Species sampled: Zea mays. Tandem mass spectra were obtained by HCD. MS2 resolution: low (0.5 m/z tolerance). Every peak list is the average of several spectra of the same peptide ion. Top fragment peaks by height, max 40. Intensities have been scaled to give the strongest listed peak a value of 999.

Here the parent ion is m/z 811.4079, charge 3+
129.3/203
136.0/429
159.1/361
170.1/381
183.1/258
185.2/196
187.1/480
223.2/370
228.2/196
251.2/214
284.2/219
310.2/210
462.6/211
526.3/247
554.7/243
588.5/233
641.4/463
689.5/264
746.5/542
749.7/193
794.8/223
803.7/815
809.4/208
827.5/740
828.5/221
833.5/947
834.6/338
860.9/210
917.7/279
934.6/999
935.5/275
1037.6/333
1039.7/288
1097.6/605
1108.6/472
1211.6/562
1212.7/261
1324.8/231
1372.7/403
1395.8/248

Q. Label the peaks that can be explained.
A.
588.5 → y_5
689.5 → y_6 +T
746.5 → y_7 +G
833.5 → y_8 +S
934.6 → y_9 +T
1097.6 → y_10 +Y
1211.6 → y_11 +N
1324.8 → y_12 +L
1395.8 → y_13 +A
803.7 → y_15^2 +PI
860.9 → y_16^2 +D
917.7 → y_17^2 +L
1039.7 → y_19^2 +DE
284.2 → b_2 +WP
827.5 → b_7
1037.6 → b_9 +PI
1108.6 → b_10 +A
809.4 → b_7-H2O
749.7 → y_21^3 or b_13^2
136.0 → Imm-Y
159.1 → Imm-W
828.5 → b_7 M+1
834.6 → y_8 M+1
935.5 → y_9 M+1
1212.7 → y_11 M+1

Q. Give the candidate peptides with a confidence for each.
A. WPADELDPIALNYTSGTTSRPK
P(correct): 0.99

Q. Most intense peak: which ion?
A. The peak at m/z 934.6 is the ion y_9, which here means the last 9 residues (TSGTTSRPK), charge 1+.